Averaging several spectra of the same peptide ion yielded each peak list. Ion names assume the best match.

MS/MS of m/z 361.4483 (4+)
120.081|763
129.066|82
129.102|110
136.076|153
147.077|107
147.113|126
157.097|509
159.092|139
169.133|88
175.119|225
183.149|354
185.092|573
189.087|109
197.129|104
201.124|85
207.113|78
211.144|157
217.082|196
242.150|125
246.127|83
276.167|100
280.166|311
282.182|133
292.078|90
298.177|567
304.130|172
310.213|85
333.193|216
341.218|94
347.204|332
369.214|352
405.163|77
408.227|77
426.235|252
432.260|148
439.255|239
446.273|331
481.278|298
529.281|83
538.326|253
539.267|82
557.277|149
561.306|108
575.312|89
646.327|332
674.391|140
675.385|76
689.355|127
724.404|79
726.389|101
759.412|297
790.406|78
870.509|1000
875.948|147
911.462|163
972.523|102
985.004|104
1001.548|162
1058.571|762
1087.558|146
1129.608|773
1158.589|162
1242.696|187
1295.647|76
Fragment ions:
| m/z | ion |
|---|---|
| 129.102 | y1-18 |
| 147.113 | y1 |
| 157.097 | a2 |
| 159.092 | imm(W) |
| 185.092 | b2 |
| 242.150 | internal IAG |
| 280.166 | b3-18 |
| 282.182 | internal PIA |
| 298.177 | b3 |
| 310.213 | internal PVL |
| 333.193 | y2 |
| 341.218 | a4 |
| 369.214 | b4 |
| 408.227 | b5-18 |
| 426.235 | b5 |
| 432.260 | y3 |
| 439.255 | internal PVLE |
| 538.326 | internal PVLEV |
| 561.306 | y4 |
| 674.391 | y5 |
| 675.385 | y5 iso1 |
| 724.404 | internal PVLEVW |
| 870.509 | y7 |
Best match: SPIAGM(ox)PVLEVWK (prob. 0.95); else SPIAGMP(ox)VLEVWK (prob. 0.05)
PTMs: oxidation on M6 | Molecular formula: C67H107N15O18S | Calculated mass: 1441.7639 Da | Explained intensity: 41% | Organism: Escherichia coli

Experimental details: Derived from Escherichia coli. Spectra were acquired by HCD fragmentation.